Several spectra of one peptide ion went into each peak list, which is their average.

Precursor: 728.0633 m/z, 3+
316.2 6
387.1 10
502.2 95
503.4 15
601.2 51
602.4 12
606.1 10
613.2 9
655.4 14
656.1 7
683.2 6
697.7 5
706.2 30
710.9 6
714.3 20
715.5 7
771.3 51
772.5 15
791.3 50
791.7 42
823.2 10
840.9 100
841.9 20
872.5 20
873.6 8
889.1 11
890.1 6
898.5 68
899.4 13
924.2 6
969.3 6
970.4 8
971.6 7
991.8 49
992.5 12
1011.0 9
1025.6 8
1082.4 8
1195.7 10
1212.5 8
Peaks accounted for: 502.2 -> y4 | 601.2 -> y5 +V | 714.3 -> y6 +I | 771.3 -> y7 +G | 872.5 -> y8 +T | 1212.5 -> y12 | 898.5 -> y17²⁺ | 991.8 -> y19²⁺ +DA | 316.2 -> b3 +SID | 387.1 -> b4 +A | 613.2 -> b6 +PE | 823.2 -> b8 +PI | 970.4 -> b9 +F | 606.1 -> b12²⁺ +GLA | 706.2 -> b14²⁺ +VT | 791.3 -> b16²⁺ +GI | 840.9 -> b17²⁺ +V | 503.4 -> y4 iso1 | 873.6 -> y8 iso1
Top hit: SIDAPEPIFGLAVTGIVPTER (very high, 99%)
Modified residues: none
Elemental formula: C99H160N24O31
Calculated mass: 2181.1681 Da
Share of listed intensity explained: 73%
Bonds covered: 12 of 20
Protein match: Selenide, water dikinase (selD, P16456)
Order not shown by the fragments: S1-I2, P5-E6, P7-I8, G10-A12, P18-R21

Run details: The sample was obtained from Escherichia coli. Tandem mass spectra were obtained by CID. Fragment tolerance: 0.5 m/z.